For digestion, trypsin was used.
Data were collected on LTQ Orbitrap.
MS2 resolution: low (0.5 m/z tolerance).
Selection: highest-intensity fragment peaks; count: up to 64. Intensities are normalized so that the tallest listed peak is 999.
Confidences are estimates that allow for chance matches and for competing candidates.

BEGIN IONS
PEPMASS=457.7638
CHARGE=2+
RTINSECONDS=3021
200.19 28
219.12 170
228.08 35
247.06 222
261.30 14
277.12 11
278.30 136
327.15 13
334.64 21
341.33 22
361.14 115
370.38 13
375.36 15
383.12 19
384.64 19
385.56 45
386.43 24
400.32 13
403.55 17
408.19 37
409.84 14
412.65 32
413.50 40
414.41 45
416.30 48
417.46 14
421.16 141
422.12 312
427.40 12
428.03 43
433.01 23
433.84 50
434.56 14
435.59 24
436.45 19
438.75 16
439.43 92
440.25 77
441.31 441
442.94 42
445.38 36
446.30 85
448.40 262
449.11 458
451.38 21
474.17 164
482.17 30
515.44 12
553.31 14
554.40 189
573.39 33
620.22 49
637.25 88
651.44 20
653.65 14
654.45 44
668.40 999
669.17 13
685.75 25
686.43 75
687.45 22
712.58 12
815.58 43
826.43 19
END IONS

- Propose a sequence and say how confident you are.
  - VFNLYPR(+6): 0.99

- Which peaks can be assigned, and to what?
  y5 = 668.40 | p-H2O^2 = 449.11 | y3 = 441.31 | b2 = 247.06 | y4 = 554.40 | a2 = 219.12 | b4 = 474.17 | y2 = 278.30 | b3 = 361.14 | b5 = 637.25 | a4 = 446.30 | b5-NH3 = 620.22 | y6 = 815.58

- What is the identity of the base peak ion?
  The identity of the m/z 668.40 peak is y5: the last 5 residues (NLYPR), charge 1+.

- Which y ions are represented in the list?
  y2, y3, y4, y5 and y6.

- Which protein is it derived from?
  Dihydropyrimidinase-related protein 2 (Dpysl2, O08553), residues 391 to 397.